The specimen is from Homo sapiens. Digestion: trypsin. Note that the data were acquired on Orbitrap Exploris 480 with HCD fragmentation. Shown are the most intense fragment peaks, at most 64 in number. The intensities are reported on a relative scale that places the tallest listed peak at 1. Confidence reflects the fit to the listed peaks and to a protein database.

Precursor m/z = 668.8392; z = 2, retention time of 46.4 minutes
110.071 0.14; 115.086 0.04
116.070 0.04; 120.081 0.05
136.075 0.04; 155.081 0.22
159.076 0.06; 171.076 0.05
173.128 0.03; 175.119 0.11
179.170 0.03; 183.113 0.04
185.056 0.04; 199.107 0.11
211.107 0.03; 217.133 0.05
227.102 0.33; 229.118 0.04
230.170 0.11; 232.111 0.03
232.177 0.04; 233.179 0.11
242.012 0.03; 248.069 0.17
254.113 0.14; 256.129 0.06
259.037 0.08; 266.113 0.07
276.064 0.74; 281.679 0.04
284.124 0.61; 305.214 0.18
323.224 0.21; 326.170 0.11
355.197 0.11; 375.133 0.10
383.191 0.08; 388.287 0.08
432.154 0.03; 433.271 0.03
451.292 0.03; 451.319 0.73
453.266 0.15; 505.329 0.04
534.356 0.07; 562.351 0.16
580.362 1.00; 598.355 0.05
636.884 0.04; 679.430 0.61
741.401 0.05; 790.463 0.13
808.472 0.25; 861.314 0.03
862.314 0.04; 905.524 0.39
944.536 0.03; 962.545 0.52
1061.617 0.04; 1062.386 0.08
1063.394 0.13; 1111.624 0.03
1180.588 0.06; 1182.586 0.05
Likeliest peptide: DC[Carbamidomethyl]VGPEVEK[TMTpro]
Est. probability: 0.99
Lower-ranked matches: none
Modifications: carbamidomethylation on C2 and a TMTpro tag on K9
Formula: C50[13C]7H94N12[15N]2O20S
Precursor error: -2.0 ppm
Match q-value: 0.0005
Protein: Phosphoglycerate kinase 1 (PGK1, P00558)
Taxon: Homo sapiens
Residues whose order the peaks leave open: D1-C2
Peak annotations:
451.32	y1
580.36	y2
679.43	y3
808.47	y4
905.52	y5
453.27	y5++
962.55	y6
1061.62	y7
276.06	b2
375.13	b3
432.15	b4
562.35	y2-H2O
790.46	y4-H2O
944.54	y6-H2O
248.07	a2
155.08	internal GP
199.11	internal PE-CO
211.11	internal EV-H2O
227.10	internal PE
229.12	internal EV
266.11	internal GPE-H2O
284.12	internal GPE
326.17	internal PEV
383.19	internal VGPE
305.21	intact tag